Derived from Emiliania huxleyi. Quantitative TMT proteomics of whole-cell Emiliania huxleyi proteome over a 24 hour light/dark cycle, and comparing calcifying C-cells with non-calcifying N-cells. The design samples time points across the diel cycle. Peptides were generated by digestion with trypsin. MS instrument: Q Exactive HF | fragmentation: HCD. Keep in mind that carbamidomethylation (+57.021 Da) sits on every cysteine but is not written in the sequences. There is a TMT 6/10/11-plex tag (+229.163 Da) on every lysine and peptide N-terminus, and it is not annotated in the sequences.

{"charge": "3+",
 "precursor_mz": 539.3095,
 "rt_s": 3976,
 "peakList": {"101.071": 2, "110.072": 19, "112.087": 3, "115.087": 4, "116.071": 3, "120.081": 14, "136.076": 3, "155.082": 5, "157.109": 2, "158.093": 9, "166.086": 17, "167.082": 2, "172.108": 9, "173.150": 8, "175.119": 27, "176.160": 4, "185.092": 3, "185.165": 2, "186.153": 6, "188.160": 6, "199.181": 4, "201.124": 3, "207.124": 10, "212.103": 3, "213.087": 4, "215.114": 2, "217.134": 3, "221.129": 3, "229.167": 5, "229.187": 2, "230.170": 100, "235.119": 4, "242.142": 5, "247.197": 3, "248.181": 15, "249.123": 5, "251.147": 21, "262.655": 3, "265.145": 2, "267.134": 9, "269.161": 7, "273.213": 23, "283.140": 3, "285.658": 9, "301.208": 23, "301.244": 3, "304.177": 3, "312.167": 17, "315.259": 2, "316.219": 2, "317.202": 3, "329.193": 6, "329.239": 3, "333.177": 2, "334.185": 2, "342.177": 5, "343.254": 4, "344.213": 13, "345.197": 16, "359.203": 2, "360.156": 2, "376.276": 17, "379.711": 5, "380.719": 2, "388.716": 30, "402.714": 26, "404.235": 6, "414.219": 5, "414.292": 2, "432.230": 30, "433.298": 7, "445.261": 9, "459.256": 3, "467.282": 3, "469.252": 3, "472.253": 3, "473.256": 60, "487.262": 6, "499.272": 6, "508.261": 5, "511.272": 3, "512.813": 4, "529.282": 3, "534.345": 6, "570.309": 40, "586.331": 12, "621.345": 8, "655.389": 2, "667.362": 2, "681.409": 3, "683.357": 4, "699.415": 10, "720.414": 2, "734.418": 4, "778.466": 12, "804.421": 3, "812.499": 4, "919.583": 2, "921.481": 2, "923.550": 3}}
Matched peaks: 175.119 y1, 329.193 y3, 487.262 y5, 586.331 y6, 699.415 y7, 812.499 y8, 344.213 b1, 473.256 b2, 570.309 b3, 667.362 b4, 804.421 b5, 402.714 b5²⁺, 459.256 b6²⁺, 157.109 y1-H2O, 158.093 y1-NH3, 215.114 y2-NH3, 312.167 y3-NH3, 469.252 y5-H2O, 681.409 y7-H2O, 316.219 a1, 445.261 a2, 110.072 imm(H), 112.087 imm(R-NH3), 230.170 intact tag
Sequence: NEPPHIIVGTPGR (high)
Modifications: only the fixed ones | Theoretical neutral mass: 1614.9045 Da | Mass error: +1.4 ppm | Explained intensity: 44% | Bonds covered: 10 of 12 | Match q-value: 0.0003